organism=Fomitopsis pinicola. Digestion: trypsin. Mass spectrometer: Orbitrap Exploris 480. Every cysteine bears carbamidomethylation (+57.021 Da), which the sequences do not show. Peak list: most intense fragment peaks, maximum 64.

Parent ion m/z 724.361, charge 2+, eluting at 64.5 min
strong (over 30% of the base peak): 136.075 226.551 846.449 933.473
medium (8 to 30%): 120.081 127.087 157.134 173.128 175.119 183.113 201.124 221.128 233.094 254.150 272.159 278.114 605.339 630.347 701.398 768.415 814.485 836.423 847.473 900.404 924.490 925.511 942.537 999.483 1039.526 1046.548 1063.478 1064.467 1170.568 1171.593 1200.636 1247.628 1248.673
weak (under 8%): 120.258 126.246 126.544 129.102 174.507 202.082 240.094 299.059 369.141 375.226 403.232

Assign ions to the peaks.
| m/z | ion |
|---|---|
| 375.226 | y3 +LDK |
| 900.404 | y8 |
| 1063.478 | y9 +Y |
| 201.124 | b2 +LS |
| 272.159 | b3 +A |
| 605.339 | b6 +IYG |
| 129.102 | y1-H2O |
| 999.483 | y9-CH4SO |
| 183.113 | b2-H2O |
| 254.150 | b3-H2O |
| 173.128 | a2 |
| 278.114 | int YGG |
| 136.075 | imm Y |

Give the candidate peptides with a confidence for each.
LSAIYGGTYM[+15.9949]LDK, 0.99
Likely interfering peptide: FTEEQIAQVVER, 2+, precursor 724.87. Ions: y1 175.119, y3 403.232, y6 701.398, y7 814.485, y8 942.537